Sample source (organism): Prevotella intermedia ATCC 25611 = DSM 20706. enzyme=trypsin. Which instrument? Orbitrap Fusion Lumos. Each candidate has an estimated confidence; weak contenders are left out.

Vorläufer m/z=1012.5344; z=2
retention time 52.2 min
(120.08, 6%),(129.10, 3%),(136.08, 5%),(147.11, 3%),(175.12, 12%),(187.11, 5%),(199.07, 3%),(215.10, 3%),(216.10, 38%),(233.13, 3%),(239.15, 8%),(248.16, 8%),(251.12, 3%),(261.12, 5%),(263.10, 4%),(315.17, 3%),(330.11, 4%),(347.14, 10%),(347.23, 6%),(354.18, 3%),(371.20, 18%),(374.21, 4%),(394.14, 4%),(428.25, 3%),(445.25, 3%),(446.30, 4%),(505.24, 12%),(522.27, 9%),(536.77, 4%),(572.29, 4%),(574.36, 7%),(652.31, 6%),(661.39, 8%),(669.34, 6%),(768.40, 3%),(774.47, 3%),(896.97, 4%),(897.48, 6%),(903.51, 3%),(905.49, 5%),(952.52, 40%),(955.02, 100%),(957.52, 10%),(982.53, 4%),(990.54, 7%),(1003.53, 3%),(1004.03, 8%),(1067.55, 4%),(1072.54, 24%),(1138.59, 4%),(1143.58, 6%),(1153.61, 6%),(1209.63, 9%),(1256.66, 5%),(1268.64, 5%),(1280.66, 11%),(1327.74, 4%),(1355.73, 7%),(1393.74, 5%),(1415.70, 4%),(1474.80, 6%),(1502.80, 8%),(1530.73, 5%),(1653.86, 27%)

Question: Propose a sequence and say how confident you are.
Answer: DVRPYLAAADALVFPSYR
How sure: very high

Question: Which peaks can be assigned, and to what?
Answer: 175.12 -> y1 | 522.27 -> y4 | 669.34 -> y5 | 768.40 -> y6 | 952.52 -> y8 | 1067.55 -> y9 | 1138.59 -> y10 | 1209.63 -> y11 | 1280.66 -> y12 | 1393.74 -> y13 | 1653.86 -> y15 | 905.49 -> y16^2 | 955.02 -> y17^2 | 215.10 -> b2 | 371.20 -> b3 | 957.52 -> b9 | 1072.54 -> b10 | 536.77 -> b10^2 | 1143.58 -> b11 | 572.29 -> b11^2 | 1256.66 -> b12 | 1355.73 -> b13 | 1502.80 -> b14 | 505.24 -> y4-NH3 | 652.31 -> y5-NH3 | 896.97 -> y16-NH3^2 | 354.18 -> b3-NH3 | 187.11 -> a2 | 1327.74 -> a13 | 1474.80 -> a14 | 1003.53 -> p-H2O^2 | 1004.03 -> p-NH3^2 | 233.13 -> PY-CO internal | 261.12 -> PY internal | 374.21 -> PYL internal | 445.25 -> PYLA internal | 120.08 -> imm. F | 136.08 -> imm. Y | 897.48 -> y16-NH3^2 M+1
Looks chimeric with: TNMFDFDYSELSGAVVTK [z=2] - 147.11 -> y1 | 216.10 -> b2 | 248.16 -> y2 | 347.14 -> b3 | 347.23 -> y3 | 446.30 -> y4 | 574.36 -> y6 | 661.39 -> y7 | 774.47 -> y8 | 903.51 -> y9 | 990.54 -> y10 | 1153.61 -> y11 | 1268.64 -> y12 | 1415.70 -> y13 | 1530.73 -> y14